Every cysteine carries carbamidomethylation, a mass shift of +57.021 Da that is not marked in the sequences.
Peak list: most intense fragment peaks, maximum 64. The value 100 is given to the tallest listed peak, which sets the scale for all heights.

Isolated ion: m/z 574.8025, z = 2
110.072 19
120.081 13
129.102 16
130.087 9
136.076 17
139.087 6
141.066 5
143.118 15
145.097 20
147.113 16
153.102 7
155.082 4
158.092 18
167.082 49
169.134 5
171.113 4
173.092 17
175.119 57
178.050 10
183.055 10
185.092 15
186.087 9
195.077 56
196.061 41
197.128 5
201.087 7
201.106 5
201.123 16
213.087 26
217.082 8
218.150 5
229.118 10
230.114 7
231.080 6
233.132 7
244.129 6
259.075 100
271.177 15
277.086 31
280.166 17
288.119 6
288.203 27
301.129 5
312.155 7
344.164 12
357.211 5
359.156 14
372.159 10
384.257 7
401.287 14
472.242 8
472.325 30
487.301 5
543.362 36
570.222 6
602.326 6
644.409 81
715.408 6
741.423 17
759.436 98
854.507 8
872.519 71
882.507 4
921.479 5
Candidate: EM(+15.99)IDTAAILR
Confidence in the match: possible
Could also be: EM(+15.99)LDTAAILR, possible
Peaks accounted for under the best match: 175.119 is y1 | 288.203 is y2 | 401.287 is y3 | 472.325 is y4 | 543.362 is y5 | 644.409 is y6 | 759.436 is y7 | 872.519 is y8 | 277.086 is b2 | 158.092 is y1-17 | 271.177 is y2-17 | 384.257 is y3-17 | 741.423 is y7-18 | 854.507 is y8-18 | 213.087 is b2-64 | 259.075 is b2-18 | 372.159 is b3-18 | 145.097 is int TA-28 | 155.082 is int TA-18 | 173.092 is int TA | 201.123 is int ID-28 | 217.082 is int DT | 229.118 is int ID | 244.129 is int TAA | 288.119 is int DTA | 357.211 is int TAAI | 359.156 is int DTAA

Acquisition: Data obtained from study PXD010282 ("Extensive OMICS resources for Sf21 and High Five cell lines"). The study covers Spodoptera frugiperda and Trichoplusia ni. Enzymatic digestion was performed using trypsin. Note that fragments of known charge are reported as if singly charged.